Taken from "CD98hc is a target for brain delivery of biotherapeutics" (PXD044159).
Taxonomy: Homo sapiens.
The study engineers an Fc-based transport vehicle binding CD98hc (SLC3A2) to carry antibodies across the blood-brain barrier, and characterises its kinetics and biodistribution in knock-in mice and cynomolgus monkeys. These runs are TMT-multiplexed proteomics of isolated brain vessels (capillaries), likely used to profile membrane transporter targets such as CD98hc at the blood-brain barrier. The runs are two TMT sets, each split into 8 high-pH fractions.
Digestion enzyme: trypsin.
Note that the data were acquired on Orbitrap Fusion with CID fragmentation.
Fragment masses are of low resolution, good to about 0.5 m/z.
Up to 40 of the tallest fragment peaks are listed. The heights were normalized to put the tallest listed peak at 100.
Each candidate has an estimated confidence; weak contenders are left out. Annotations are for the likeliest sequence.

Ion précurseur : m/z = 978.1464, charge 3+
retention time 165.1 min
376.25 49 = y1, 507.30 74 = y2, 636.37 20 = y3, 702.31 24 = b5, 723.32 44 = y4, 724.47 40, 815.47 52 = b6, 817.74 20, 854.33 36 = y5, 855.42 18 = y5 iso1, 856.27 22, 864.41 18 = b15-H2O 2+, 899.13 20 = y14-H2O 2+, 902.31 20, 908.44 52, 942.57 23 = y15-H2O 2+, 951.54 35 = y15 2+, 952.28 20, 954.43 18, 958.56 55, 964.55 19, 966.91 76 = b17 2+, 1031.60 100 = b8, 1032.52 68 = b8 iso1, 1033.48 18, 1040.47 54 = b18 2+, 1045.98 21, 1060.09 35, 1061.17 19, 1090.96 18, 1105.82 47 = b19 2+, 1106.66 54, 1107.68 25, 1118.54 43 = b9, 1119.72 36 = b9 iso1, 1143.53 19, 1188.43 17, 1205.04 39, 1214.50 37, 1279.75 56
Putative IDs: {"(tmt)-ASSQVLSESPSQDSLDAFMSEMK(tmt)": "highly likely, 90%"}
Modified residues: a TMT 6/10/11-plex tag on the N-terminus and a TMT 6/10/11-plex tag on K23
Chemical formula: C118[13C]8H204N28[15N]2O45S2
Error: -2.5 ppm
Species: Homo sapiens
Neutral mass: 2931.417 Da